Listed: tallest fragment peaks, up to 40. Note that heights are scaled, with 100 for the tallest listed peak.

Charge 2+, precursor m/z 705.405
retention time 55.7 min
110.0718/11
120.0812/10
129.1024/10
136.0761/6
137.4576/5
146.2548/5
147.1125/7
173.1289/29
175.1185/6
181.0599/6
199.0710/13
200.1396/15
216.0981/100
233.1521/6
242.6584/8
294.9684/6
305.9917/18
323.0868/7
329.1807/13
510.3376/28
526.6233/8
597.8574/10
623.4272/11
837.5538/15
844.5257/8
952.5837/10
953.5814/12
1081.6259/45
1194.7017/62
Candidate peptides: {"SQLQ[Deamidated]DTLIHLIK": "99%"}
Elemental formula: C63H108N16O20 | Theoretical neutral mass: 1408.7926 Da | Bond coverage: 7 of 11 | Source protein: mRNA-decapping enzyme 1A (DCP1A, Q9NPI6) | Location: 545-556 | Precursor neutral mass: 1408.795 Da | Order not shown by the fragments: S1-Q2, T6-L7, H9-I11
Labelled peaks:
ion	m/z
b2	216.0981
y10	1194.7017
y9	1081.6259
y4	510.3376
y7	837.5538
b3	329.1807
b2-NH3	199.0710
immonium H	110.0718
y5	623.4272
y10++	597.8574
y8	952.5837
y1-H2O	129.1024
y1	147.1125

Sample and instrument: Biological source: Homo sapiens. Proteins were cut into peptides with trypsin. How were the ions fragmented? By HCD.